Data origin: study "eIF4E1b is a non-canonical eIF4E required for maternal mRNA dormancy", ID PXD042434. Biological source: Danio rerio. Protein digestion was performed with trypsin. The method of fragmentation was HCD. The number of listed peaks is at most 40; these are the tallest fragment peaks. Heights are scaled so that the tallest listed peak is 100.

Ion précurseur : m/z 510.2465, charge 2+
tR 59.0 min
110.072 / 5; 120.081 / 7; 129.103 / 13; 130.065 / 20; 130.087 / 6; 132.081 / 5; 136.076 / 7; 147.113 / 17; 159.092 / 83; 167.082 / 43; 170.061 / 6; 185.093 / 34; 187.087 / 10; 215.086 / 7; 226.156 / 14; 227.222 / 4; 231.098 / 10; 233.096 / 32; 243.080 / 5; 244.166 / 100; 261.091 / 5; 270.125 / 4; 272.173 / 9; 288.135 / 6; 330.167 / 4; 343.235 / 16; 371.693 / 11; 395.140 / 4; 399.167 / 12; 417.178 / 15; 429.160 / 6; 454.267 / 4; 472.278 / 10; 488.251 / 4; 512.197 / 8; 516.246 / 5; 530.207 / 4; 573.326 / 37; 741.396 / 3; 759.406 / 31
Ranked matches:
#1 EMWTEVPK	high
PTMs: none | Formula: C46H70N10O14S | Error: -0.9 ppm | Share of listed intensity explained: 72% | Cleavages seen: 6 of 7 | Source protein: Small nuclear ribonucleoprotein Sm D2 (snrpd2, Q567V5) | Location: 72-79 | Measured neutral mass: 1018.478 Da
Explained peaks:
y1-H2O 129.103
y1-NH3 130.087
y1 147.113
Imm-W 159.092
y2-H2O 226.156
TE internal 231.098
a2 233.096
b2-H2O 243.080
y2 244.166
b2 261.091
WT-H2O internal 270.125
WT internal 288.135
TEV internal 330.167
y3 343.235
y6-NH3^2 371.693
WTE-H2O internal 399.167
WTE internal 417.178
b3-H2O 429.160
y4-H2O 454.267
y4 472.278
WTEV internal 516.246
b4-H2O 530.207
y5 573.326
y6-H2O 741.396
y6 759.406